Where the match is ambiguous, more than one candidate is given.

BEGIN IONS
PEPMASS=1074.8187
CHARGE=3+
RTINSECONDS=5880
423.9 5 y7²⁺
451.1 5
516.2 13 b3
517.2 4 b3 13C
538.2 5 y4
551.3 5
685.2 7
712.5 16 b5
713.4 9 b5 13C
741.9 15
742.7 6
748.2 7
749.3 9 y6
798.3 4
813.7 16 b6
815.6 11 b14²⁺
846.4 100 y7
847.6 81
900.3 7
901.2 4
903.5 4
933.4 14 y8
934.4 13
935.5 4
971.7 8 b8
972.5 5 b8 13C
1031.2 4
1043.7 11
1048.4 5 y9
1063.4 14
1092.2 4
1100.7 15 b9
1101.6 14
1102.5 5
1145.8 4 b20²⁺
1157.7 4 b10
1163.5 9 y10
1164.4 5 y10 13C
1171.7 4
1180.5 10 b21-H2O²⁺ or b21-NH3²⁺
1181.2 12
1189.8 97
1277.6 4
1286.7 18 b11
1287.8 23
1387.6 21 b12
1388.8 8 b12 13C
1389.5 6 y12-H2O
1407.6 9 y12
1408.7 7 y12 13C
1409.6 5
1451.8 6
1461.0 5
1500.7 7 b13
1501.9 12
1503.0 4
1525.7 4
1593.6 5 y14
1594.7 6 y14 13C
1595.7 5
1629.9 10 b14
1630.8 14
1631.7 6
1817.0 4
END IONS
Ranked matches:
1. [+229.1629]-TANPVTSAEGETLEGEDEDDSPPNSFER [confident]
PTMs: a TMT 6/10/11-plex tag on the N-terminus; Molecular formula: C130[13C]4H205N34[15N]O57; Calculated monoisotopic mass: 3221.4323 Da; Backbone bonds with an ion: 17 of 27; Protein: Uncharacterized protein (PAPYR_10654, A0ABQ8U5H4); Position in protein: 928-955; Protein's organism: Paratrimastix pyriformis; Observed mass: 3221.434 Da

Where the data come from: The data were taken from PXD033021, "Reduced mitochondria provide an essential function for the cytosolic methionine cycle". This one is from Paratrimastix pyriformis. The sample: material: cells; tmt channels: differential centrifugation subcellular fractions (LOPIT). Digestion enzyme: trypsin. Note that the data were acquired on Orbitrap Fusion with CID fragmentation. Low-resolution MS/MS; allow 0.5 m/z on fragment masses.